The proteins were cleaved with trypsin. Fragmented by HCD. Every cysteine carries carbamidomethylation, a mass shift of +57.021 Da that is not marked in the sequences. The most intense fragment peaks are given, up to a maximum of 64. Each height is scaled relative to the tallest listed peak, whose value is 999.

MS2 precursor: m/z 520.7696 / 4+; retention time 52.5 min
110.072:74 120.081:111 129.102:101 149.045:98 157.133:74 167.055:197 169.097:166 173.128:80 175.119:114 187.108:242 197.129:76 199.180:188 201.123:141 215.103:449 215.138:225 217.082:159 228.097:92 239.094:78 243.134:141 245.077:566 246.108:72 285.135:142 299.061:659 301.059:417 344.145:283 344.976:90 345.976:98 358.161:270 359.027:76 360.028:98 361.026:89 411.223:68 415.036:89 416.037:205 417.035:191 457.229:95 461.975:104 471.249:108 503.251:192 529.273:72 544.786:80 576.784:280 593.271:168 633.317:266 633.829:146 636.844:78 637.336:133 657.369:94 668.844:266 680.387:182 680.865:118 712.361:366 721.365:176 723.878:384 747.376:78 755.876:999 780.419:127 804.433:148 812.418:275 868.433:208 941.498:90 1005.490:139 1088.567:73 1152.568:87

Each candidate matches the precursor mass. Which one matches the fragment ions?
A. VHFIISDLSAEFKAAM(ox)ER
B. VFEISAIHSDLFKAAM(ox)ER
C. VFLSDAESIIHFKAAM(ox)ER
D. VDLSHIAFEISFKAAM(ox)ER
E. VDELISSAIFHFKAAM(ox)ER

Option E. Matched fragment ions of the b and y series: 5 for A, 4 for B, 8 for C, 5 for D and 15 for E.

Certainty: near certain, 99%
Labelled peaks:
H immonium 110.072
F immonium 120.081
int IS-CO 173.128
y(1)+ 175.119
a(2)+ 187.108
int IS 201.123
b(2)+ 215.103
int EL-CO 215.138
int DE-CO 217.082
int SSA-H2O 228.097
int EL 243.134
int DE 245.077
int SSA 246.108
int FH 285.135
b(3)+ 344.145
int DEL 358.161
b(4)+ 457.229
y(8)-CH4SO++ 471.249
y(8)++ 503.251
y(5)-CH4SO+ 529.273
y(9)-CH4SO++ 544.786
y(9)++ 576.784
y(5)+ 593.271
y(11)-CH4SO++ 636.844
y(6)-CH4SO+ 657.369
y(11)++ 668.844
y(12)++ 712.361
y(6)+ 721.365
y(13)-CH4SO++ 723.878
y(13)++ 755.876
y(14)-CH4SO++ 780.419
y(7)-CH4SO+ 804.433
y(14)++ 812.418
y(7)+ 868.433
y(8)-CH4SO+ 941.498
y(8)+ 1005.490
y(9)-CH4SO+ 1088.567
y(9)+ 1152.568